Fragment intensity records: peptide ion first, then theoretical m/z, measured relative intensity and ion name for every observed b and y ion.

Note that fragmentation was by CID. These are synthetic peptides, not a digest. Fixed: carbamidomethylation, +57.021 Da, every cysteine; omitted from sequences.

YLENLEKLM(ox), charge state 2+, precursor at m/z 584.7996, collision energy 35
166.0532	2 (y1)
277.1547	38 (b2)
279.1373	16 (y2)
325.1831	1 (y5^2)
406.1973	16 (b3)
407.2323	35 (y3)
446.7259	7 (y7^2)
502.2766	2 (b8^2)
503.2679	16 (y8^2)
520.2402	12 (b4)
536.2748	100 (y4)
633.3243	32 (b5)
649.3589	23 (y5)
762.3668	12 (b6)
763.4019	53 (y6)
890.4618	10 (b7)
892.4445	79 (y7)
1003.5459	27 (b8)
1005.5285	4 (y8)

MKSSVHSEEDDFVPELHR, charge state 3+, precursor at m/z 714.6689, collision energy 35
260.1427	2 (b2)
312.1779	2 (y2)
326.1823	11 (y5^2)
375.7165	2 (y6^2)
425.2619	6 (y3)
443.7080	1 (b8^2)
449.2507	2 (y7^2)
506.7642	3 (y8^2)
508.2293	2 (b9^2)
533.2752	3 (b5)
554.3045	5 (y4)
564.2776	2 (y9^2)
565.7428	2 (b10^2)
623.2562	11 (b11^2)
628.7990	4 (y10^2)
651.3573	100 (y5)
670.3341	8 (b6)
693.3203	6 (y11^2)
696.7905	38 (b12^2)
736.8362	3 (y12^2)
746.3246	82 (b13^2)
750.4257	7 (y6)
757.3661	1 (b7)
794.8510	1 (b14^2)
805.3657	7 (y13^2)
859.3723	3 (b15^2)
886.4088	2 (b8)
897.4941	5 (y7)
898.4159	5 (y15^2)
915.9144	2 (b16^2)
941.9319	29 (y16^2)
984.4438	5 (b17^2)
1012.5211	4 (y8)
1015.4513	2 (b9)
1130.4783	1 (b10)
1245.5052	2 (b11)
1392.5736	2 (b12)
1491.6421	7 (b13)

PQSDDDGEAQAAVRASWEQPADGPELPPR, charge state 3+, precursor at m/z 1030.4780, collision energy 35
369.2245	7 (y3)
428.1776	6 (b4)
476.2484	3 (y9^2)
482.3085	15 (y4)
524.7747	6 (y10^2)
543.2045	10 (b5)
588.8040	1 (y11^2)
611.3511	4 (y5)
653.3253	3 (y12^2)
658.2314	14 (b6)
708.4039	9 (y6)
715.2529	2 (b7)
720.8211	4 (b14^2)
746.3650	5 (y13^2)
756.3397	6 (b15^2)
765.4254	100 (y7)
789.8810	5 (y14^2)
799.8557	7 (b16^2)
825.3995	5 (y15^2)
844.2955	6 (b8)
880.4523	5 (y8)
892.8953	11 (b17^2)
903.4501	17 (y16^2)
915.3326	6 (b9)
951.4894	10 (y9)
952.9843	20 (y17^2)
957.4166	23 (b18^2)
988.5029	17 (y18^2)
1021.4459	31 (b19^2)
1043.3912	5 (b10)
1048.5422	26 (y10)
1069.9723	3 (b20^2)
1088.0507	10 (y20^2)
1105.4908	3 (b21^2)
1114.4283	9 (b11)
1123.5692	27 (y21^2)
1163.0044	77 (b22^2)
1176.6007	10 (y11)
1185.4655	5 (b12)
1188.0906	8 (y22^2)
1191.5151	2 (b23^2)
1216.6013	62 (y23^2)
1274.1147	23 (y24^2)
1284.5338	3 (b13)
1304.5627	8 (b25^2)
1305.6433	12 (y12)
1331.6283	20 (y25^2)
1361.1047	13 (b26^2)
1389.1417	17 (y26^2)
1409.6312	4 (b27^2)
1432.6577	65 (y27^2)
1440.6350	1 (b14)
1458.1576	5 (b28^2)
1491.7227	5 (y13)
1496.6870	2 (y28^2)
1511.6721	1 (b15)
1578.7546	1 (y14)
1598.7041	4 (b16)
1784.7834	3 (b17)
1913.8260	3 (b18)

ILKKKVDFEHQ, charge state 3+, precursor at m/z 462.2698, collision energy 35
147.0764	9 (y1)
227.1754	5 (b2)
242.1863	3 (b4^2)
280.6268	1 (y4^2)
284.1353	4 (y2)
306.2338	5 (b5^2)
355.2704	3 (b3)
387.6745	2 (y6^2)
413.1779	18 (y3)
451.7220	4 (y7^2)
483.3653	2 (b4)
515.7695	11 (y8^2)
551.3370	4 (b9^2)
560.2463	10 (y4)
579.8170	44 (y9^2)
611.4603	12 (b5)
619.8664	100 (b10^2)
636.3589	35 (y10^2)
675.2733	5 (y5)
774.3417	3 (y6)
902.4366	3 (y7)
1030.5316	1 (y8)

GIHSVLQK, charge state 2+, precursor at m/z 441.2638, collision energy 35
147.1128	3 (y1)
171.1128	1 (b2)
275.1714	1 (y2)
308.1717	9 (b3)
356.2110	100 (y6^2)
388.2554	3 (y3)
395.2037	3 (b4)
412.7531	2 (y7^2)
487.3239	3 (y4)
494.2722	2 (b5)
574.3559	25 (y5)
607.3562	5 (b6)
711.4148	9 (y6)
735.4148	11 (b7)

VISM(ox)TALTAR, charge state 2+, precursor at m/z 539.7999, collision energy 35
213.1598	19 (b2)
300.1918	4 (b3)
347.2037	24 (y3)
390.2076	1 (y7^2)
433.7237	50 (y8^2)
447.2272	5 (b4)
460.2878	23 (y4)
490.2657	11 (y9^2)
531.3250	50 (y5)
548.2748	3 (b5)
619.3120	12 (b6)
632.3726	23 (y6)
732.3961	13 (b7)
779.4080	7 (y7)
866.4400	100 (y8)
979.5241	2 (y9)

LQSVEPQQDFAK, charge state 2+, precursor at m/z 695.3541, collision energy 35
242.1499	18 (b2)
329.1819	5 (b3)
365.2183	4 (y3)
417.2112	3 (y7^2)
428.2504	4 (b4)
480.2453	4 (y4)
481.7325	2 (y8^2)
557.2930	13 (b5)
574.7828	3 (y10^2)
608.3038	3 (y5)
638.8120	5 (y11^2)
736.3624	1 (y6)
782.4043	2 (b7)
833.4152	100 (y7)
910.4629	2 (b8)
962.4578	50 (y8)
1025.4899	3 (b9)
1061.5262	16 (y9)
1148.5582	71 (y10)
1172.5582	2 (b10)
1243.5953	3 (b11)

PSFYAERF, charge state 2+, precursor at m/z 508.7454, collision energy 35
166.0863	12 (y1)
185.0921	25 (b2)
322.1874	15 (y2)
332.1605	17 (b3)
343.1689	14 (y5^2)
416.7030	6 (y6^2)
426.2060	68 (b7^2)
451.2299	28 (y3)
460.2191	2 (y7^2)
495.2238	19 (b4)
522.2671	66 (y4)
566.2609	6 (b5)
685.3304	91 (y5)
695.3035	4 (b6)
832.3988	100 (y6)
851.4046	15 (b7)
919.4308	49 (y7)

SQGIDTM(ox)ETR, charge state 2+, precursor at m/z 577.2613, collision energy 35
175.1190	2 (y1)
216.0979	27 (b2)
273.1194	14 (b3)
276.1666	7 (y2)
386.2034	15 (b4)
405.2092	5 (y3)
469.7160	3 (y8^2)
501.2303	9 (b5)
533.7453	5 (y9^2)
552.2446	7 (y4)
602.2780	1 (b6)
653.2923	17 (y5)
749.3134	2 (b7)
768.3193	71 (y6)
878.3560	5 (b8)
881.4033	11 (y7)
938.4247	100 (y8)
979.4037	3 (b9)

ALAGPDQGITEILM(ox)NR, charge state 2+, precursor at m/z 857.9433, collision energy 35
289.1619	3 (y2)
313.1870	2 (b4)
436.1973	13 (y3)
503.2735	2 (y8^2)
525.2667	5 (b6)
531.7842	4 (y9^2)
549.2814	26 (y4)
595.8135	3 (y10^2)
653.3253	8 (b7)
662.3654	17 (y5)
701.8534	35 (y12^2)
710.3468	9 (b8)
730.3641	100 (y13^2)
765.8827	88 (y14^2)
791.4080	25 (y6)
822.4247	15 (y15^2)
823.4308	19 (b9)
892.4557	44 (y7)
924.4785	6 (b10)
1005.5397	8 (y8)
1053.5211	12 (b11)
1062.5612	35 (y9)
1166.6052	18 (b12)
1190.6198	15 (y10)
1279.6892	12 (b13)
1305.6467	3 (y11)
1402.6995	6 (y12)
1426.7246	4 (b14)
1459.7209	4 (y13)
1530.7581	3 (y14)
1540.7676	3 (b15)

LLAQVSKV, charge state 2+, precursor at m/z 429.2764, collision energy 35
227.1754	42 (b2)
246.1812	4 (y2)
298.2125	7 (b3)
316.1923	2 (y6^2)
333.2133	5 (y3)
370.7369	19 (b7^2)
372.7343	2 (y7^2)
525.3395	5 (b5)
560.3402	10 (y5)
612.3715	6 (b6)
631.3774	100 (y6)
740.4665	16 (b7)
744.4614	4 (y7)

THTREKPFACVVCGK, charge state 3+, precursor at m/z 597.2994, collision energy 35
204.1343	14 (y2)
232.1203	5 (y4^2)
239.1139	41 (b2)
340.1616	5 (b3)
361.6698	5 (y6^2)
364.1649	32 (y3)
377.2037	22 (b6^2)
397.1884	5 (y7^2)
425.7301	16 (b7^2)
463.2333	43 (y4)
470.7226	22 (y8^2)
496.2627	14 (b4)
499.2643	59 (b8^2)
519.2490	100 (y9^2)
534.7829	43 (b9^2)
562.3018	65 (y5)
583.2964	89 (y10^2)
614.7982	14 (b10^2)
625.3052	19 (b5)
647.8177	5 (y11^2)
664.3324	38 (b11^2)
713.8666	46 (b12^2)
722.3324	70 (y6)
725.8683	16 (y12^2)
753.4002	89 (b6)
776.3922	100 (y13^2)
793.3695	86 (y7)
822.3927	30 (b14^2)
844.9216	5 (y14^2)
940.4379	22 (y8)
997.5214	5 (b8)
1037.4907	30 (y9)
1068.5585	5 (b9)

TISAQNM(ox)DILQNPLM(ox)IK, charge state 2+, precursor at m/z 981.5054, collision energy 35
373.2082	2 (b4)
407.2323	15 (y3)
501.2667	3 (b5)
520.3163	3 (y4)
600.8365	3 (y10^2)
615.3097	3 (b6)
617.3691	100 (y5)
674.3542	2 (y11^2)
731.4120	95 (y6)
762.3451	6 (b7)
795.4049	22 (y13^2)
830.9235	32 (y14^2)
859.4706	59 (y7)
874.4395	75 (y15^2)
877.3720	10 (b8)
930.9815	4 (y16^2)
972.5547	84 (y8)
990.4561	8 (b9)
1085.6387	33 (y9)
1103.5402	12 (b10)
1200.6656	24 (y10)
1231.5988	31 (b11)
1345.6416	46 (b12)
1347.7010	16 (y11)
1442.6945	3 (b13)
1461.7440	27 (y12)
1555.7784	7 (b14)
1589.8026	5 (y13)
1660.8397	2 (y14)
1702.8138	10 (b15)
1747.8717	2 (y15)
1815.8979	5 (b16)

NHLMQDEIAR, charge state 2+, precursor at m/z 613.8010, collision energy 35
246.1561	4 (y2)
252.1091	42 (b2)
359.2401	6 (y3)
365.1932	42 (b3)
366.1878	4 (y6^2)
488.2827	21 (y4)
496.2337	15 (b4)
556.7795	31 (y9^2)
603.3097	12 (y5)
624.2922	4 (b5)
731.3682	29 (y6)
739.3192	12 (b6)
862.4088	100 (y7)
868.3618	6 (b7)
975.4928	92 (y8)
981.4459	4 (b8)
1052.4829	4 (b9)